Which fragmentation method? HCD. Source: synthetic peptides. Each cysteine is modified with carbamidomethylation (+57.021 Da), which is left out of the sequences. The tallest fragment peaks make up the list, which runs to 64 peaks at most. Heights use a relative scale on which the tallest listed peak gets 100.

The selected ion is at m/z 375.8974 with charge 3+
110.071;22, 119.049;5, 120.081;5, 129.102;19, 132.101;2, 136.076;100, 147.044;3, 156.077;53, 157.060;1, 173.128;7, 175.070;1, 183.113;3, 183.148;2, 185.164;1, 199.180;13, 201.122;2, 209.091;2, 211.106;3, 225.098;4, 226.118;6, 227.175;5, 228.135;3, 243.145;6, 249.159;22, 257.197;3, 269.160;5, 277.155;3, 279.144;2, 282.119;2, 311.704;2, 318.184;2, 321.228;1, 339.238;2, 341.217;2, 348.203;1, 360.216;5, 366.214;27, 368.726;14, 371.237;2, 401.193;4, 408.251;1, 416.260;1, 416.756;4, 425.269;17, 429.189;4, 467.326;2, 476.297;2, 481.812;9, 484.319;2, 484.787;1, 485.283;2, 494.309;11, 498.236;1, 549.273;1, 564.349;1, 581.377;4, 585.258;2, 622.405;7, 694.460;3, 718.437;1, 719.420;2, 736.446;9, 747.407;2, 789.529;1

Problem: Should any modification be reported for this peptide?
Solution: None to report.

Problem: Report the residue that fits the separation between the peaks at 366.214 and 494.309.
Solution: The spacing of 128.095 matches lysine (K), whose residue mass is 128.095.

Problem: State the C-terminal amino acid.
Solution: H, that is, histidine.

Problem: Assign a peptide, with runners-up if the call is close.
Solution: YLLNKKPIH, near certain

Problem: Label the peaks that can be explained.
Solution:
110.071,immonium H
136.076,immonium Y
156.077,y1+
199.180,int. LL-CO
227.175,int. LL
228.135,int. LN
243.145,int. NK
249.159,a2+
257.197,int. KK
269.160,y2+
277.155,b2+
311.704,y5++
339.238,int. KPI
341.217,int. LLN
348.203,y3-H2O+
360.216,y6-NH3++
366.214,y3+
368.726,y6++
371.237,int. NKK
416.756,y7-NH3++
425.269,y7++
476.297,y4-H2O+
481.812,y8++
494.309,y4+
622.405,y5+
719.420,y6-NH3+
736.446,y6+

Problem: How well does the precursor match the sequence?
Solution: Calc. m/z 375.8975, error -0.2 ppm.

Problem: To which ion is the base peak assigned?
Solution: That's immonium Y at m/z 136.076, in other words the immonium ion of tyrosine.

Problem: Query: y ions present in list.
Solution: y1, y2, y3, y4, y5, y6, y7 and y8.